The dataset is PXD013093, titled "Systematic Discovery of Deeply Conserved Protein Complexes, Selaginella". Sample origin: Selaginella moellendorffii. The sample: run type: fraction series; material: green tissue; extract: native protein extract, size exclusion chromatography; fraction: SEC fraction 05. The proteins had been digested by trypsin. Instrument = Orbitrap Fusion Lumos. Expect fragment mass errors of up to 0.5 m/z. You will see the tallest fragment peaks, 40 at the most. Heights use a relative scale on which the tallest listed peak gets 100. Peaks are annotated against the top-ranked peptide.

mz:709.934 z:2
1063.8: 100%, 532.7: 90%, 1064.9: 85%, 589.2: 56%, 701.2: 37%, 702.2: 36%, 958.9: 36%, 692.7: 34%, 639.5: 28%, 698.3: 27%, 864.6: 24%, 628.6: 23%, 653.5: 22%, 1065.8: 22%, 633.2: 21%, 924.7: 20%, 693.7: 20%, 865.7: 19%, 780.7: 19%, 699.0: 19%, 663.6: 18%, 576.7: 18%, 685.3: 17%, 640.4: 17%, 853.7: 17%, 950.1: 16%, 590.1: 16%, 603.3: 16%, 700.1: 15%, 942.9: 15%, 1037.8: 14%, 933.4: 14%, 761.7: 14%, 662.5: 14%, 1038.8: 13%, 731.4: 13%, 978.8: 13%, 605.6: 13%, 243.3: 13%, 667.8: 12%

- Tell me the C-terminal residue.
  Residue: lysine (K).

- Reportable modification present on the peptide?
  The answer is no.

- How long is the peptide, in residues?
  13 residues.

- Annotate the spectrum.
  y6 639.5, y8 853.7, y10 1063.8, y10 2+ 532.7, y11 2+ 589.2, y12 2+ 653.5, b2 243.3, b6 667.8, b7 780.7, parent-H2O 2+ 701.2, y10 iso1 1064.9

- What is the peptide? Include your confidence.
  IEIPLTLPLQGPK, probability 98%

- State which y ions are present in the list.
  y6, y8, y10, y11 and y12.

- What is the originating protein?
  Rieske domain-containing protein (SELMODRAFT_177205, D8S633), residues 311 to 323.

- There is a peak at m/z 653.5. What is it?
  The signal at m/z 653.5 is annotated y12 2+: the last 12 residues (EIPLTLPLQGPK), charge 2+.

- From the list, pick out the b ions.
  b2, b6 and b7.